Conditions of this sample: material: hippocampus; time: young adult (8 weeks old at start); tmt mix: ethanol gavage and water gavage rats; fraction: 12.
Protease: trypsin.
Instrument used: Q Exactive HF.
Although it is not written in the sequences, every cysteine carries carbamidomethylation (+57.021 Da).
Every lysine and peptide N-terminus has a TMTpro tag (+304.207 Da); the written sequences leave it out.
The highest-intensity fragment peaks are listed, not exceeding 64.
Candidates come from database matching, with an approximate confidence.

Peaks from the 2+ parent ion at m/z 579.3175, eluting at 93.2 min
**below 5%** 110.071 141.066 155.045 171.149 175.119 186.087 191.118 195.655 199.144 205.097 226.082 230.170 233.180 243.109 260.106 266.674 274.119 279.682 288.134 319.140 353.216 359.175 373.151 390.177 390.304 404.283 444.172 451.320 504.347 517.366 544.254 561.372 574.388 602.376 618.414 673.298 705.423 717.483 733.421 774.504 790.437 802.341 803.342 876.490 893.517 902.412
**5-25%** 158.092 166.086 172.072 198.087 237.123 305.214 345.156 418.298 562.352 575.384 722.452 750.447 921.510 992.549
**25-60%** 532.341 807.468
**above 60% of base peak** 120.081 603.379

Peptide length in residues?
Residue count: 8.

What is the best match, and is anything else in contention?
LNAFGNAF [99%]

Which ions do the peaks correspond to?
120.081 immonium F, 158.092 internal NA-CO, 166.086 y1, 172.072 internal GN, 186.087 internal NA, 205.097 internal FG, 237.123 y2, 243.109 internal GNA, 305.214 cleaved tag, 319.140 internal FGN, 390.177 y4-H2O, 390.304 a1, 418.298 b1, 504.347 a2, 532.341 b2, 575.384 a3, 603.379 b3, 722.452 a4, 733.421 b4-NH3, 750.447 b4, 790.437 b5-NH3, 807.468 b5, 893.517 a6, 921.510 b6, 992.549 b7

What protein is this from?
EH domain-containing protein 1 (Ehd1, Q641Z6), residues 125 to 132; number of other genes with the same peptide: 1.

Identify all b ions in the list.
b1, b2, b3, b4, b5, b6 and b7.